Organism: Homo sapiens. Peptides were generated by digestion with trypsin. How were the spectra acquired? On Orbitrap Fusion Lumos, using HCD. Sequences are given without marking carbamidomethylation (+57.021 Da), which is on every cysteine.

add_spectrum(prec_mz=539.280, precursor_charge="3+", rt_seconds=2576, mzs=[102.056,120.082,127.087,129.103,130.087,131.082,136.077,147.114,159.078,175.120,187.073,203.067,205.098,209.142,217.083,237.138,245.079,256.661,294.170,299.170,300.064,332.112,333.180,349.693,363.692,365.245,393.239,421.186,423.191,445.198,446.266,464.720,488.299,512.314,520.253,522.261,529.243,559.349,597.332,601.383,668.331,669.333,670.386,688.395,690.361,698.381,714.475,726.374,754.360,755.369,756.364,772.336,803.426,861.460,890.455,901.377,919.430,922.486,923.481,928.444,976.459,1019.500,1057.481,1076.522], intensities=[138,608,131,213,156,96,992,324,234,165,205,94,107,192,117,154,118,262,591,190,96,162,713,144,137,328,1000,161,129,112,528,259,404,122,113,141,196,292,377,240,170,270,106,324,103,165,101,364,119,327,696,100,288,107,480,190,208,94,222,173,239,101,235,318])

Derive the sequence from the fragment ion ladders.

Precursor m/z = 539.280, charge = 3+, neutral mass = 1614.818 Da.

y series read C-terminus first; origin at water plus a proton (19.018):
y1 147.114: +128.096 = K
y? 333.180: +186.066 = a gap that may be W, or A + D, or E + G (this step gives no order)
y? 446.266: +113.086 = L/I
y? 559.349: +113.083 = L/I
y? 688.395: +129.046 = E
y? 803.426: +115.031 = D
y? 890.455: +87.029 = S
y? 1019.500: +129.045 = E
y? 1076.522: +57.022 = G
MH+ exceeds the last y ion by 539.30, corresponding to an unread stretch

b ions: N-terminus first, starting mass one proton (1.007):
b2 294.170: +293.163 = a gap that may be H + R (this step gives no order)
b3 393.239: +99.069 = V
b5 597.332: +204.093 = a gap that may be F + G (this step gives no order)
b6 726.374: +129.042 = E
b8 928.444: +202.070 = a gap that may be A + M, or D + S (this step gives no order)
b9 1057.481: +129.037 = E

Across the two ladders, b 393.239 to the complement of y 1076.522: 147.07 = F

Together the steps give <293.163>VFGESDELL<186.066>K, with each open stretch written as its mass. Leu and Ile weigh the same, so both are written L.

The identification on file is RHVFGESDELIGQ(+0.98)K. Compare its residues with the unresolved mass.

RH weighs 293.160, for the gap of 293.163.
GQ(+0.98) weighs 186.064, for the gap of 186.066.
Peptide mass: 1614.800 Da (calculated).

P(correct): 0.98
Fragment assignments:
102.056: imm(E)
120.082: imm(F)
129.103: y1-H2O
130.087: y1-NH3
147.114: y1
159.078: internal GE-CO
187.073: internal GE
203.067: internal SD
205.098: internal FG
209.142: internal HV-CO
217.083: internal ES
237.138: internal HV
245.079: internal DE
294.170: b2
299.170: b5 2+
332.112: internal ESD
333.180: y3
363.692: b6 2+
365.245: a3
393.239: b3
445.198: internal SDEL
446.266: y4
464.720: b8 2+
529.243: b9 2+
559.349: y5
597.332: b5
670.386: y6-H2O
688.395: y6
698.381: a6
726.374: b6
803.426: y7
890.455: y8
928.444: b8
1019.500: y9
1057.481: b9
1076.522: y10